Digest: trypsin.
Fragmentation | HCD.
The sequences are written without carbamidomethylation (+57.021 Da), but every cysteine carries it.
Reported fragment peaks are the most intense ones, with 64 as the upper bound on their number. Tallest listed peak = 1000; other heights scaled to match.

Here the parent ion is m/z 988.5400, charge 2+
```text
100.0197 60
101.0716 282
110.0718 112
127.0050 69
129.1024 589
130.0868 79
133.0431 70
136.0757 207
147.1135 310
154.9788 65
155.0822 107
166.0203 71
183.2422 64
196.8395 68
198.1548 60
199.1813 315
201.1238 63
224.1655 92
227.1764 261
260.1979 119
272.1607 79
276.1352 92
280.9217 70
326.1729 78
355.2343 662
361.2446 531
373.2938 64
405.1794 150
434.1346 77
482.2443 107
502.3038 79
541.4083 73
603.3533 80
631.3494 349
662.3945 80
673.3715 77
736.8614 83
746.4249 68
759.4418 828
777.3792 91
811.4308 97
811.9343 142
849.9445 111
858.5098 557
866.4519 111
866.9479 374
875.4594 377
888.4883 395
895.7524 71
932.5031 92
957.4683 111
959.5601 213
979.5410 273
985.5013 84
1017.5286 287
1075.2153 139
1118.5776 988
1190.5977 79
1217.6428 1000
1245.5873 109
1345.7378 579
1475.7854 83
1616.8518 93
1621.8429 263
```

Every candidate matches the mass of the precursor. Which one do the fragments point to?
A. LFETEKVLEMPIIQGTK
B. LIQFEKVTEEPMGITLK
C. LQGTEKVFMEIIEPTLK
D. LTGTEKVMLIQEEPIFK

LIQFEKVTEEPMGITLK, choice B. Matching the b and y ions to the spectrum gives 1 for A, 20 for B, 3 for C and 2 for D.

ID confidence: high, 99%
Fragment matches:
b10+: 1217.6428
y10+: 1118.5776
b6+: 759.4418
b3+: 355.2343
y1-H2O+: 129.1024
y12+: 1345.7378
b7+: 858.5098
y3+: 361.2446
y8+: 888.4883
y15++: 875.4594
y15-NH3++: 866.9479
b5+: 631.3494
a2+: 199.1813
y1+: 147.1135
y9+: 1017.5286
Q immonium: 101.0716
precursor-H2O++: 979.5410
y14+: 1621.8429
b2+: 227.1764
b8+: 959.5601
QFE internal: 405.1794
y14++ isotope: 811.9343
y2+: 260.1979
b15-H2O++: 849.9445
y15-H2O++: 866.4519
y14++: 811.4308
QF internal: 276.1352
y6+: 662.3945
a5+: 603.3533
GIT internal: 272.1607
b4+: 502.3038
y1-NH3+: 130.0868
y12++: 673.3715
VT internal: 201.1238